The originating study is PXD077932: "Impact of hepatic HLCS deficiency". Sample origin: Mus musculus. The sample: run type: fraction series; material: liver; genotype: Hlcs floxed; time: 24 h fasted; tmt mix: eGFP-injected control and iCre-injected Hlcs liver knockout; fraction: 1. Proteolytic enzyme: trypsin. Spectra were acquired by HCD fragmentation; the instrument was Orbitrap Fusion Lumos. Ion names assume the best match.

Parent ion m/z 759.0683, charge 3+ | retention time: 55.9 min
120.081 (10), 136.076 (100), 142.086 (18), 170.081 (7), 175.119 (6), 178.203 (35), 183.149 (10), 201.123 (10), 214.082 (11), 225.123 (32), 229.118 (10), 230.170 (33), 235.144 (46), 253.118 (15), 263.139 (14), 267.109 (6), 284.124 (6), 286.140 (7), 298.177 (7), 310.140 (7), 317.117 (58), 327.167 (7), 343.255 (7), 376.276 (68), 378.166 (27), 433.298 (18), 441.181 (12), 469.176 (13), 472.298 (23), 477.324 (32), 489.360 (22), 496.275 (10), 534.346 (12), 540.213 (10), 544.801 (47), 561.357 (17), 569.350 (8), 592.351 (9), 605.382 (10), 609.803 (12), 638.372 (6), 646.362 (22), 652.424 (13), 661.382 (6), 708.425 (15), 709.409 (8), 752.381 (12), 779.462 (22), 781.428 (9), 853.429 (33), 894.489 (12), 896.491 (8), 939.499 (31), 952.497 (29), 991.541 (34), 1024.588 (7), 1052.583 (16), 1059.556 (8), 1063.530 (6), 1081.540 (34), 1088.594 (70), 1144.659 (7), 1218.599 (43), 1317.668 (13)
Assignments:
y(1)+	376.276
y(2)+	477.324
y(3)+	592.351
y(4)+	752.381
y(5)+	853.429
y(6)+	952.497
y(7)+	1081.540
y(8)+	1218.599
y(8)++	609.803
y(9)+	1317.668
b(2)+	263.139
b(3)+	378.166
y(7)-H2O+	1063.530
a(2)+	235.144
internal DLG	286.140
internal PIS	298.177
Y immonium	136.076
cleaved tag	230.170
Best hit: YVDLGPISLVHEVTC(+57.02)DTK(+229.16) (0.99)
PTMs: carbamidomethylation on C15 and a TMT 6/10/11-plex tag on K18
Chemical formula: C98[13C]4H164N23[15N]O32S
Mass error: +2.7 ppm
Explained intensity: 41%
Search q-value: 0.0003
Residues whose order the peaks leave open: Y1-V2, L4-L9